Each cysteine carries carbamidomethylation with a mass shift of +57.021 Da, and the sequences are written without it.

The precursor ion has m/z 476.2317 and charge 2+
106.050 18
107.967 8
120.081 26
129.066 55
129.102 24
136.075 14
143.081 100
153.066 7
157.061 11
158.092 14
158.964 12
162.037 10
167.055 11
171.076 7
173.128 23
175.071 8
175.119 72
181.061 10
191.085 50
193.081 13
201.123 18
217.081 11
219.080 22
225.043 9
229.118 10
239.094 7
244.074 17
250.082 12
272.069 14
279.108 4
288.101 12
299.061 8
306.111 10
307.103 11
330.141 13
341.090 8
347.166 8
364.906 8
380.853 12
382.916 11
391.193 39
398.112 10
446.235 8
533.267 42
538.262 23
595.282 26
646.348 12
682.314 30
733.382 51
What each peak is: [(158.092, "y1-17"), (175.119, "y1"), (191.085, "a2"), (219.080, "b2"), (288.101, "b3-18"), (306.111, "b3"), (330.141, "y3-17"), (347.166, "y3"), (446.235, "y4"), (533.267, "y5"), (646.348, "y6"), (733.382, "y7")]
Peptide: SMSISVGDR (confident)
Modifications: none | Chemical formula: C37H66N12O15S | Theoretical neutral mass: 950.4491 Da | Precursor mass error: -0.3 ppm | Explained intensity: 33% | Bond coverage: 6 of 8 | Observed mass: 950.449 Da | Residues the ladder does not order: S1-M2, G7-D8

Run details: The material is from Rattus norvegicus. Experimental condition: method: nanoLC-MS/MS, data-dependent acquisition, label-free. The enzyme used for digestion was trypsin.